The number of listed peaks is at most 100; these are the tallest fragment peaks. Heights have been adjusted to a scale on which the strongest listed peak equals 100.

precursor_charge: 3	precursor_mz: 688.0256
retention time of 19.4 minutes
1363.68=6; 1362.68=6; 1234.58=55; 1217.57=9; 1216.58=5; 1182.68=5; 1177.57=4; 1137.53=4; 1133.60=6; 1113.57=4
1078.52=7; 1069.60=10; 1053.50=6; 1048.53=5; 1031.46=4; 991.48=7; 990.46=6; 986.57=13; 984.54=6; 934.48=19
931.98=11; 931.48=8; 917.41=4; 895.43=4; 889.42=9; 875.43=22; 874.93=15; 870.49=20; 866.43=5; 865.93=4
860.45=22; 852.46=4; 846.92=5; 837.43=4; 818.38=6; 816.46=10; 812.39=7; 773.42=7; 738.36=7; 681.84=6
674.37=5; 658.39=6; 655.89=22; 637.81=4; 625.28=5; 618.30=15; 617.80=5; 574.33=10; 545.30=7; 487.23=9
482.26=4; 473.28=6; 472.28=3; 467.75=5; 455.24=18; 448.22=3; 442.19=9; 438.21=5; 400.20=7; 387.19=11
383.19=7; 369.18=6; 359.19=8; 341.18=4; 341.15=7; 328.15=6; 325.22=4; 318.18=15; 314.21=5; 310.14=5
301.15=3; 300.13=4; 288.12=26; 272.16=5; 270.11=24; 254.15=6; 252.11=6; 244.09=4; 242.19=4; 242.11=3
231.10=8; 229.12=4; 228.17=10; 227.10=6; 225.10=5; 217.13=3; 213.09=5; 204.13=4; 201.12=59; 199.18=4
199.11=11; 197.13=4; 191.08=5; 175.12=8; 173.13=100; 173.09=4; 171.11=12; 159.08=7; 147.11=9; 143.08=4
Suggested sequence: SLIGTEVKPFTAEAYHNGK
Estimated confidence: secure
Other possibilities: none
Calculated monoisotopic mass: 2061.0531 Da; Precursor error: +0.9 ppm; Explained intensity: 58%; Backbone bonds with an ion: 14 of 18; Protein match: Alkyl hydroperoxide reductase C (Cthe_1965, A3DGV4); Protein positions: 2-20; Organism: Acetivibrio thermocellus; Measured neutral mass: 2061.055 Da
Identified fragments:
147.11 → y1
204.13 → y2
318.18 → y3
455.24 → y4
618.30 → y5
818.38 → y7
889.42 → y8
990.46 → y9
1137.53 → y10
1234.58 → y11
617.80 → y11++
1362.68 → y12
681.84 → y12++
874.93 → y16++
931.48 → y17++
201.12 → b2
314.21 → b3
472.28 → b5
301.15 → y3-NH3
438.21 → y4-NH3
1216.58 → y11-H2O
1217.57 → y11-NH3
865.93 → y16-H2O++
866.43 → y16-NH3++
173.13 → a2
159.08 → int(GT)
171.11 → int(IG)
173.09 → int(TA)
213.09 → int(TE-H2O)
228.17 → int(VK)
229.12 → int(EV)
231.10 → int(TE)
252.11 → int(HN)
254.15 → int(IGT-H2O)
270.11 → int(GTE-H2O)
272.16 → int(IGT)
288.12 → int(GTE)
325.22 → int(VKP)
387.19 → int(GTEV)
875.43 → y16++ 13C
931.98 → y17++ 13C
1363.68 → y12 13C
Likely interfering peptide: KLM(ox)GLEITGGIAR/2 at m/z 687.89, with y1 175.12, b2 242.19, y5 473.28, y6 574.33, y8 816.46, y10 986.57, y11 1133.60

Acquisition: Sample conditions: organism: SEM1b microbial consortium (Ruminiclostridium thermocellum, Coprothermobacter proteolyticus, Methanothermobacter thermautotrophicus and others); material: cells from culture; medium: spruce cellulose medium; time: 13 h. Proteins were proteolysed with trypsin. For these measurements the instrument was Q Exactive and fragmentation was done by HCD.